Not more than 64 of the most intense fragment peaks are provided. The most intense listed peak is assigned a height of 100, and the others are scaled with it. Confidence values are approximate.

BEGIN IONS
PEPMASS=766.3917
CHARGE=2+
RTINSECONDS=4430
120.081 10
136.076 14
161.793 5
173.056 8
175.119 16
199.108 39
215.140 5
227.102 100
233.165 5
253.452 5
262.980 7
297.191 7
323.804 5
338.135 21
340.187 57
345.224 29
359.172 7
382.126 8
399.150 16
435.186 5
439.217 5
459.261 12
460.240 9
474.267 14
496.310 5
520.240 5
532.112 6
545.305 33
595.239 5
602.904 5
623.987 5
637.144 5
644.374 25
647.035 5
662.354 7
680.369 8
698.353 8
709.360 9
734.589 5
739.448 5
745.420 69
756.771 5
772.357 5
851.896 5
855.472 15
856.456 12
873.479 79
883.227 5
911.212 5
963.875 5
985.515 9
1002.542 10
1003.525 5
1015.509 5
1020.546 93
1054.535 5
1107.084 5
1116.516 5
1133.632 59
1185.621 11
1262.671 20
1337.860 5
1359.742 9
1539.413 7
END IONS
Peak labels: 120.081 imm(F), 173.056 b1, 175.119 y1, 199.108 PE-CO internal, 227.102 PE internal, 340.187 PEL internal, 345.224 y3, 399.150 b3, 474.267 y4, 545.305 y5, 644.374 y6, 680.369 y12++, 745.420 y7, 855.472 y8-H2O, 856.456 y8-NH3, 873.479 y8, 1002.542 y9-H2O, 1003.525 y9-NH3, 1020.546 y9, 1133.632 y10, 1262.671 y11, 1359.742 y12
Candidate peptides:
1. (+43.01)-EPELFQTVAEGLR: 99%
Molecular formula: C67H106N18O23
Calculated monoisotopic mass: 1530.7678 Da
Mass error: +0.7 ppm
Share of listed intensity explained: 73%
Backbone bonds with an ion: 11 of 12
From protein: EH domain-containing protein 1 (EHD1, Q9H4M9)
Order taken from the database: G11-L12

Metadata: The sample was sourced from Homo sapiens. Sample conditions: clinical group: histologically normal; time: adult; material: CD4+ T cells; extract: basic reversed-phase peptide fractionation; method: basic reversed-phase fractionation, LTQ Orbitrap Elite; fraction: 09. The digestion used trypsin. The spectra were recorded with HCD fragmentation.